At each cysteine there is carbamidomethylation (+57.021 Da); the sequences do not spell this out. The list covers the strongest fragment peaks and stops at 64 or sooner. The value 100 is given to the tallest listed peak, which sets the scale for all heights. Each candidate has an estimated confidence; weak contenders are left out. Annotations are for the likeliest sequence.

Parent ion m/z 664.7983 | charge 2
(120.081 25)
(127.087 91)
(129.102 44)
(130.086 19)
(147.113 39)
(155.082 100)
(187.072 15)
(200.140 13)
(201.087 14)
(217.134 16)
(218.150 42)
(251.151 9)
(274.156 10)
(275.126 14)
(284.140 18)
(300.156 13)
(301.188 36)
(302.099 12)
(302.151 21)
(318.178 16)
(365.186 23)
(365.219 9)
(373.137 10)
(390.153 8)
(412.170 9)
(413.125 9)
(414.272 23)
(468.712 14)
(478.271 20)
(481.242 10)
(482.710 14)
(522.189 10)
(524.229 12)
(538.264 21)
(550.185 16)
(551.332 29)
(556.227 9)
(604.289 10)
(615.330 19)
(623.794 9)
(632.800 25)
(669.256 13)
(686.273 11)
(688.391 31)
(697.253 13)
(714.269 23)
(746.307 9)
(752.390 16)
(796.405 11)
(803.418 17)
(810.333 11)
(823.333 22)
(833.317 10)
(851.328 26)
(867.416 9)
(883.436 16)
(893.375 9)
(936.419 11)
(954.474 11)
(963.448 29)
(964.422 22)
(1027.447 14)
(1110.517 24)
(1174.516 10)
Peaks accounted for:
mz,ion
147.113,y1
218.150,y2
365.186,y3
478.271,y4
615.330,y5
752.390,y6
867.416,y7
1027.447,y8
1174.516,y9
155.082,b2
302.151,b3
714.269,b6
851.328,b7
482.710,b8^2
556.227,b9^2
129.102,y1-H2O
130.086,y1-NH3
200.140,y2-H2O
301.188,y3-CH4SO
414.272,y4-CH4SO
551.332,y5-CH4SO
688.391,y6-CH4SO
803.418,y7-CH4SO
963.448,y8-CH4SO
1110.517,y9-CH4SO
284.140,b3-H2O
833.317,b7-H2O
127.087,a2
274.156,a3
686.273,a6
823.333,a7
632.800,precursor-CH4SO^2
251.151,int(HL)
275.126,int(HH)
390.153,int(DHH)
413.125,int(CDH)
550.185,int(CDHH)
120.081,imm. F
Top hit: GPFCDHHLM[Oxidation]AK
Chance of being right: 0.99
Mods: oxidation on M9
Calculated mass: 1327.5802 Da
Precursor mass error: +1.4 ppm
Share of listed intensity explained: 74%
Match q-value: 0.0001
Source protein: Small ribosomal subunit protein uS19 (rpsS, Q8RIF9)
Protein positions: 8-18
Species: Fusobacterium nucleatum
Observed mass: 1327.582 Da
Order not shown by the fragments: G1-P2

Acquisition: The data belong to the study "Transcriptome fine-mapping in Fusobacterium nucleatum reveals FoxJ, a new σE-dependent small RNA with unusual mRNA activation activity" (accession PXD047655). The sample comes from Fusobacterium nucleatum subsp. nucleatum ATCC 23726. Protease for the digest: trypsin. Fragmentation: HCD; instrument: Orbitrap Fusion.